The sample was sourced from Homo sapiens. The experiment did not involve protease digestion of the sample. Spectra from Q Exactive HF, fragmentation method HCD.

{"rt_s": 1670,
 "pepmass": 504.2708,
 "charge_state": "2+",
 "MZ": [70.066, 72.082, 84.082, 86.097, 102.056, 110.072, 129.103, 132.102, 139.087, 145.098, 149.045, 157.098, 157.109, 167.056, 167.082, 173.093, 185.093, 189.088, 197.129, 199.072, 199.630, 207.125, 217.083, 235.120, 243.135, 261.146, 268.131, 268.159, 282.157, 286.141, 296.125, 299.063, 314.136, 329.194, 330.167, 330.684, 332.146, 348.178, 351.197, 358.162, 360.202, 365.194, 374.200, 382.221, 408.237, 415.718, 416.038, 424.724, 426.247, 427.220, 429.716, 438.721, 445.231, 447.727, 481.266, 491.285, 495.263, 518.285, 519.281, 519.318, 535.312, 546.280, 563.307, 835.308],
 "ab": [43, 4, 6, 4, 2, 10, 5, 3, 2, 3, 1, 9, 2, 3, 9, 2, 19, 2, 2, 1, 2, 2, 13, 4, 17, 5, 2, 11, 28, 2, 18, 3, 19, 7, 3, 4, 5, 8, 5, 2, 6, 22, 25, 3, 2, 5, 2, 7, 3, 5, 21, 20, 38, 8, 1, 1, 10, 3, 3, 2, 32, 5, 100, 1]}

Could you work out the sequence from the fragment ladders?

Precursor record: m/z 504.2708 | charge 2+ | neutral mass 1006.527 Da.

y series, read from the C-terminus, starting from water plus a proton (19.018):
y1 132.102: +113.084 = L/I
y2 261.146: +129.044 = E
y3 348.178: +87.032 = S
y4 445.231: +97.053 = P
MH+ minus the last y ion: 562.30 = a gap that this step does not resolve

Here is the b series, read from the N-terminus and starting from a proton (1.007):
b 329.194: +328.187 = a gap that this step does not resolve
b 426.247: +97.053 = P
b 563.307: +137.060 = H

These singly charged ions give only part of the sequence: <gap 328.187>PHPSEL. Mass does not tell L from I, so L stands for either.

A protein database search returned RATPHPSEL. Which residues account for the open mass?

Gap 328.187 -> RAT (328.186)
Calculated mass 1006.520 Da; observed 1006.527 Da.

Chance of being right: 0.99
Interpreted peaks:
563.307  b5
70.066  imm(P)
445.231  y4
535.312  a5
282.157  b5^2
374.200  b7^2
365.194  b7-18^2
429.716  b8-18^2
438.721  b8^2
185.093  int. PS
314.136  int. PSE
296.125  int. PSE-18
243.135  y2-18
217.083  int. SE
110.072  imm(H)
495.263  precursor-18^2
157.098  int. PS-28
167.082  int. PS-18
348.178  y3
329.194  b3
427.220  y4-18
261.146  y2
546.280  b5-17
330.684  b6^2
86.097  imm(L/I)
235.120  int. PH
145.098  int. AT-28
330.167  y3-18
426.247  b4
132.102  y1
102.056  imm(E)
189.088  int. SE-28
408.237  b4-18
207.125  int. PH-28
173.093  int. AT
199.072  int. SE-18